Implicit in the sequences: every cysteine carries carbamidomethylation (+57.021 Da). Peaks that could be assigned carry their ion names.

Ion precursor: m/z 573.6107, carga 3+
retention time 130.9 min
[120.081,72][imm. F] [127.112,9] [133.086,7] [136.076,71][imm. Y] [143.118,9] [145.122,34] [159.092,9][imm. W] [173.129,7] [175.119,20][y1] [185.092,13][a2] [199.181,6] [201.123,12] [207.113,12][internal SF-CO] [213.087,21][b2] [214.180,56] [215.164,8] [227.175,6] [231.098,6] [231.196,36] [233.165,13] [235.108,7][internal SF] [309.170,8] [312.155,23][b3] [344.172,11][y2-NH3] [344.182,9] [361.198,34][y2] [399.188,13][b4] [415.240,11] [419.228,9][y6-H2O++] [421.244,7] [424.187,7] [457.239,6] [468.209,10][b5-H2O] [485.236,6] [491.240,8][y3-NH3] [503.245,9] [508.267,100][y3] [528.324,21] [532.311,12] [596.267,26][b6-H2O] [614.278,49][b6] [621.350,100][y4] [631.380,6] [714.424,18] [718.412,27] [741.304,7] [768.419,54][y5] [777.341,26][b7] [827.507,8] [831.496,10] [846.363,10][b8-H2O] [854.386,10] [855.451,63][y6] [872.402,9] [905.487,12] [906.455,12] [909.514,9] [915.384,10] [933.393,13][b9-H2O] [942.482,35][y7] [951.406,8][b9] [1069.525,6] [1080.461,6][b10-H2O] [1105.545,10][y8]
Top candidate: DPVSSQYSSFLFWR - firm
Explained intensity: 65% | Protein match: Protein AF1q (MLLT11, Q13015) | Taxon: Homo sapiens | Neutral mass: 1717.810 Da

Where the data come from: Biological source: Homo sapiens. Enzyme used for proteolysis: trypsin. Precursors were fragmented using HCD.